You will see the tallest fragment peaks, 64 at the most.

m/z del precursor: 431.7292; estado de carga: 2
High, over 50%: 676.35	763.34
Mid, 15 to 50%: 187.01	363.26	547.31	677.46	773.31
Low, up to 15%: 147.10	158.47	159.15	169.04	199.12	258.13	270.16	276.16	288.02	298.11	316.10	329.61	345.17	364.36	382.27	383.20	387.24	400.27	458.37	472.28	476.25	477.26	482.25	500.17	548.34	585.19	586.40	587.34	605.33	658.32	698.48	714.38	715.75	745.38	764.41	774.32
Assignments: 676.35 (y_6) | 763.34 (y_7) | 547.31 (y_5) | 363.26 (y_3) | 677.46 (y_6+i) | 187.01 (b_2) | 476.25 (y_4) | 387.24 (b_4) | 745.38 (y_7-H2O) | 159.15 (a_2) | 764.41 (y_7+i) | 298.11 (b_3-H2O) | 500.17 (b_5) | 548.34 (y_5+i) | 382.27 (y_7²⁺) | 477.26 (y_4+i) | 147.10 (y_1) | 364.36 (y_3+i) | 169.04 (b_2-H2O) | 472.28 (a_5) | 482.25 (b_5-H2O) | 658.32 (y_6-H2O) | 276.16 (y_2) | 316.10 (b_3)
Top hit: VSEALSEK (confidence 0.99)
Molecular formula: C36H63N9O15
Precursor mass error: -0.6 ppm
Bonds covered: 7 of 7
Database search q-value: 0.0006
Protein: Ribosome maturation factor RimP (rimP, P32726)
Taxon: Bacillus subtilis
Neutral mass: 861.444 Da
Stretches of unproven order: none

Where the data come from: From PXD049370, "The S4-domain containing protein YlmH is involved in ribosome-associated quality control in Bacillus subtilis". The biological material was derived from Bacillus subtilis subsp. subtilis str. 168. Conditions of this sample: strain: 168; material: cells; medium: LB; extract: anti-FLAG affinity pull-down, in-gel tryptic digest. The protein sample was treated with trypsin for digestion. Acquisition was done on Q Exactive Plus. Fragments were measured at unit resolution, so match them within 0.5 m/z.